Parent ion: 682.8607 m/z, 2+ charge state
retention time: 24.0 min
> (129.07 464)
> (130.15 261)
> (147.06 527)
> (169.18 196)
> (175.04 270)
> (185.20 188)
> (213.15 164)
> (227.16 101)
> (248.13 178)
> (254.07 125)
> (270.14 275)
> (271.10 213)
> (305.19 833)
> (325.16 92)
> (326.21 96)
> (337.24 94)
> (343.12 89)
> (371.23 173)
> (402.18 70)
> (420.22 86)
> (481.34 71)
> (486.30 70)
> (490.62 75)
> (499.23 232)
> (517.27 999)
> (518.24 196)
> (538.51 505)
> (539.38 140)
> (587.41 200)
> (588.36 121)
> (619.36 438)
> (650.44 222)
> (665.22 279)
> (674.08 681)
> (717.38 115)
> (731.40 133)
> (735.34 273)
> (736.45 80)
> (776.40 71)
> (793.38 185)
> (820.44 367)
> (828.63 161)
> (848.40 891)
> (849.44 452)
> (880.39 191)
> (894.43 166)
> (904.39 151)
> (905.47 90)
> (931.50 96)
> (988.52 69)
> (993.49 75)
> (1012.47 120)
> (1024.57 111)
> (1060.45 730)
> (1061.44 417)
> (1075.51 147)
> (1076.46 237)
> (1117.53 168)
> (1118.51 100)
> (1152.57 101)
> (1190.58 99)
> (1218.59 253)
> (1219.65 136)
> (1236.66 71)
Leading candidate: GGRYTVTLPDGTK (firm)
Modifications: none; Chemical formula: C59H97N17O20; Intensity explained: 56%; Bond coverage: 9 of 12; Precursor neutral mass: 1363.707 Da
Ions assigned: y1-H2O (129.07) | y1 (147.06) | y2 (248.13) | b3-NH3 (254.07) | b3 (271.10) | y3 (305.19) | y4-H2O (402.18) | y4 (420.22) | y5-H2O (499.23) | y5 (517.27) | parent-H2O^2+ (674.08) | b7-H2O (717.38) | y7 (731.40) | b7 (735.34) | b7 13C (736.45) | b8 (848.40) | b8 13C (849.44) | y9 (931.50) | b10 (1060.45) | b10 13C (1061.44) | b11 (1117.53) | b11 13C (1118.51) | a12 (1190.58) | b12 (1218.59) | b12 13C (1219.65)

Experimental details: Peptides were produced with trypsin as the protease. The instrument was Orbitrap Fusion, and the fragmentation method was HCD. Fragment m/z values are accurate only to about 0.5.